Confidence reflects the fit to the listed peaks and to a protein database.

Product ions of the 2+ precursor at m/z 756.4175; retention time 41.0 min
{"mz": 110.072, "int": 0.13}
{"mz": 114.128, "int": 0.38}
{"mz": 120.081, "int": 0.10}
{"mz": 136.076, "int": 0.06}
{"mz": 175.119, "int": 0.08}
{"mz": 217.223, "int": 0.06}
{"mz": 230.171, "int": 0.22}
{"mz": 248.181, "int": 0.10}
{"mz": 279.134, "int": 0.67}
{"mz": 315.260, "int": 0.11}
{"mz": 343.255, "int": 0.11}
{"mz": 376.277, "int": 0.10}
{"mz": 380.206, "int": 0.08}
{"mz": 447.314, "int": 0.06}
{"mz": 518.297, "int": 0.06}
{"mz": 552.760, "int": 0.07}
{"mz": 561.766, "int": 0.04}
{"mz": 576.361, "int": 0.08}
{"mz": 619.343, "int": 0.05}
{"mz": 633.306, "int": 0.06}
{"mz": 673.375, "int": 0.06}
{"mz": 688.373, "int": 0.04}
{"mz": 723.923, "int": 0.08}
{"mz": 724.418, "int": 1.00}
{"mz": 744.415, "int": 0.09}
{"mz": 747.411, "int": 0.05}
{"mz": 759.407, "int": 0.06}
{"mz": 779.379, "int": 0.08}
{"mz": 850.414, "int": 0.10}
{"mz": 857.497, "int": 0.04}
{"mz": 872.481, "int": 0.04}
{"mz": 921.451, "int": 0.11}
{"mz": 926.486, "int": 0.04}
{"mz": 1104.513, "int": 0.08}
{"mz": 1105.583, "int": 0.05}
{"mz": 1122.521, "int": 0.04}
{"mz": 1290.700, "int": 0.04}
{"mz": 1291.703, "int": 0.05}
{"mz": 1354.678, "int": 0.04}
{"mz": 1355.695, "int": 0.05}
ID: (+229.16)-IM(+15.99)SMIDEAK(+229.16)
Confidence: 50%
Next best: (+229.16)-IMSM(+15.99)IDEAK(+229.16) (35%)
Positional isomers that this scan does not fully resolve.
From protein: Apolipoprotein A-I (Apoa1, P04639)
Annotation under the best match:
{"mz": 110.072, "int": 0.13} [none]
{"mz": 114.128, "int": 0.38} [none]
{"mz": 120.081, "int": 0.10} [none]
{"mz": 136.076, "int": 0.06} [none]
{"mz": 175.119, "int": 0.08} [none]
{"mz": 217.223, "int": 0.06} [none]
{"mz": 230.171, "int": 0.22} [intact tag]
{"mz": 248.181, "int": 0.10} [none]
{"mz": 279.134, "int": 0.67} [none]
{"mz": 315.260, "int": 0.11} [a1]
{"mz": 343.255, "int": 0.11} [b1]
{"mz": 376.277, "int": 0.10} [y1]
{"mz": 380.206, "int": 0.08} [none]
{"mz": 447.314, "int": 0.06} [y2]
{"mz": 518.297, "int": 0.06} [none]
{"mz": 552.760, "int": 0.07} [none]
{"mz": 561.766, "int": 0.04} [none]
{"mz": 576.361, "int": 0.08} [y3]
{"mz": 619.343, "int": 0.05} [none]
{"mz": 633.306, "int": 0.06} [none]
{"mz": 673.375, "int": 0.06} [y4-H2O]
{"mz": 688.373, "int": 0.04} [none]
{"mz": 723.923, "int": 0.08} [none]
{"mz": 724.418, "int": 1.00} [precursor-CH4SO++]
{"mz": 744.415, "int": 0.09} [none]
{"mz": 747.411, "int": 0.05} [precursor-H2O++]
{"mz": 759.407, "int": 0.06} [none]
{"mz": 779.379, "int": 0.08} [none]
{"mz": 850.414, "int": 0.10} [none]
{"mz": 857.497, "int": 0.04} [none]
{"mz": 872.481, "int": 0.04} [b6-CH4SO]
{"mz": 921.451, "int": 0.11} [none]
{"mz": 926.486, "int": 0.04} [none]
{"mz": 1104.513, "int": 0.08} [none]
{"mz": 1105.583, "int": 0.05} [y8-CH4SO]
{"mz": 1122.521, "int": 0.04} [none]
{"mz": 1290.700, "int": 0.04} [none]
{"mz": 1291.703, "int": 0.05} [none]
{"mz": 1354.678, "int": 0.04} [none]
{"mz": 1355.695, "int": 0.05} [none]

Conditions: The origin of the sample is Rattus norvegicus. The sample: material: adenohypophysis; multiplexed conditions: negative control and GnRH (gonadorelin) treated. Enzymatic digestion was performed using trypsin. MS2 spectra: HCD, acquired on Q Exactive HF.